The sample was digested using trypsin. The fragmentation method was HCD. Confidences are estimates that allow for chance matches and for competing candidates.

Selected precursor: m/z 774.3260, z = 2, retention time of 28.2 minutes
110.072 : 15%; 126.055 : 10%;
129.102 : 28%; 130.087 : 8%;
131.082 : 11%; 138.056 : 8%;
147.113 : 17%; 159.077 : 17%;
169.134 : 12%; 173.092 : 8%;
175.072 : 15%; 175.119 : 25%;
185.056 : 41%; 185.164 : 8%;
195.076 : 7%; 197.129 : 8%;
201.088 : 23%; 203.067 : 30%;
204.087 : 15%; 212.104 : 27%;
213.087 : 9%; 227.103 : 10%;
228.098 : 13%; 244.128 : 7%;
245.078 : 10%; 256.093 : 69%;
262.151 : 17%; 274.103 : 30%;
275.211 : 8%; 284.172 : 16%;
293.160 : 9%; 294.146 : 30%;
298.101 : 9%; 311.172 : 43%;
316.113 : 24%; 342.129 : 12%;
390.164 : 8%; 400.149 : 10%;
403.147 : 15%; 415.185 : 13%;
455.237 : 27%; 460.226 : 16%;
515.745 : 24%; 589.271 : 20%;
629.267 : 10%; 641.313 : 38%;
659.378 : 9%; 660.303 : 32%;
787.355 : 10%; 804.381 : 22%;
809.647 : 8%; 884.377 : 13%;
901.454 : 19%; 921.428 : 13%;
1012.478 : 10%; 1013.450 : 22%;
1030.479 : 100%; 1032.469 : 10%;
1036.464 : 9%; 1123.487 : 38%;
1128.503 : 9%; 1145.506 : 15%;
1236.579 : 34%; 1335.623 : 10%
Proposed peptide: DSAEDPEYWGNHK
How sure: almost certain
Runners-up: n/a
Mods: none
Error: +3.2 ppm
Bonds covered: 9 of 12
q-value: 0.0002
Measured neutral mass: 1546.637 Da
Order taken from the database: D1-S2, P6-E7, G10-N11
Annotated peaks: 1030.479 [y_8], 256.093 [b_3-H2O], 185.056 [b_2-H2O], 641.313 [y_5], 203.067 [b_2], 274.103 [b_3], 129.102 [y_1-H2O], 455.237 [y_4], 316.113 [internal AED], 515.745 [y_8++], 201.088 [internal AE], 804.381 [y_6], 1013.450 [y_8-NH3], 159.077 [internal SA], 147.113 [y_1], 284.172 [y_2], 110.072 [imm(H)], 403.147 [b_4], 1145.506 [y_9], 175.072 [a_2], 342.129 [internal EDP], 131.082 [internal SA-CO], 245.078 [internal ED], 787.355 [y_6-NH3], 227.103 [internal PE], 629.267 [y_10-NH3++], 213.087 [internal DP], 130.087 [y_1-NH3], 390.164 [internal PEY], 173.092 [internal AE-CO]